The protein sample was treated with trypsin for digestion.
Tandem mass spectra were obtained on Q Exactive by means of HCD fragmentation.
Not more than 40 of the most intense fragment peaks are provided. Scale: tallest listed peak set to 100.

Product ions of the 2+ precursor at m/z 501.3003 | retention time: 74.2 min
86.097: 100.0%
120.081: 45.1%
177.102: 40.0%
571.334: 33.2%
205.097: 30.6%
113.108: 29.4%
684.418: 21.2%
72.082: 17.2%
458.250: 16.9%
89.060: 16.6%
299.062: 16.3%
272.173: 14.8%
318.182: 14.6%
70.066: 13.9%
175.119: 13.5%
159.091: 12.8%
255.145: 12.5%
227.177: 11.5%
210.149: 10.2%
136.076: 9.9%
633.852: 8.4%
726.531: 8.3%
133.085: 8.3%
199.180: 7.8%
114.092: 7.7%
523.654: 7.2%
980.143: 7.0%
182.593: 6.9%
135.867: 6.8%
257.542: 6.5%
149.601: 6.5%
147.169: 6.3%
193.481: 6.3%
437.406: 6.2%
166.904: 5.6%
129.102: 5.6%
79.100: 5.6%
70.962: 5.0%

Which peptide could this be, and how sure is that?
GFLLLWPR
Estimated probability: 0.99
Alternatives: none

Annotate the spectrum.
[(70.066, "immonium P"), (86.097, "immonium L/I"), (120.081, "immonium F"), (159.091, "immonium W"), (175.119, "y1"), (177.102, "a2"), (199.180, "LL-CO internal"), (205.097, "b2"), (227.177, "LL internal"), (255.145, "y2-NH3"), (272.173, "y2"), (318.182, "b3"), (458.250, "y3"), (571.334, "y4"), (684.418, "y5")]

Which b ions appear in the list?
b2 and b3.

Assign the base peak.
The ion immonium L/I gives the peak at m/z 86.097; it corresponds to the immonium ion of leucine or isoleucine.

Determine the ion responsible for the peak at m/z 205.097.
mz=205.097; ion=b2; description=the first 2 residues (GF), charge 1+